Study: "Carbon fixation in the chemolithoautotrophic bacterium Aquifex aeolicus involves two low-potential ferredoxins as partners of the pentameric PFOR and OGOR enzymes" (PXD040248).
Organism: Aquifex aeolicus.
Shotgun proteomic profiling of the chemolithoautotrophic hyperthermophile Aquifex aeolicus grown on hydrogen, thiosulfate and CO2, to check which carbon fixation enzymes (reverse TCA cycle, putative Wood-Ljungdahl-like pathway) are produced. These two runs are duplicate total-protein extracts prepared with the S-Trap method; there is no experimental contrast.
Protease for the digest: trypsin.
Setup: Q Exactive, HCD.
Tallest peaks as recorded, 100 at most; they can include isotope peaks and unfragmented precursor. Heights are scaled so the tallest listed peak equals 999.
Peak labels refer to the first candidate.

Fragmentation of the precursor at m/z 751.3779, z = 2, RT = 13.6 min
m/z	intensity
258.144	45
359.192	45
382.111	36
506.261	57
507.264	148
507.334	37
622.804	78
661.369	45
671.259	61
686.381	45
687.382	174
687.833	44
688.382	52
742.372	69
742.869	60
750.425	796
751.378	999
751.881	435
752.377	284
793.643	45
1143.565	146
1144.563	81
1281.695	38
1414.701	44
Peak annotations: 1143.565 (y9) | 622.804 (y10 2+ +T) | 258.144 (b2 +KE) | 359.192 (b3 +T) | 742.372 (precursor-H2O 2+) | 751.378 (precursor 2+) | 742.869 (precursor-H2O 2+ iso1) | 751.881 (precursor 2+ iso1) | 752.377 (precursor 2+ iso2) | 1144.563 (y9 iso1)
Peptide call: KETPQEEVREEK 0.60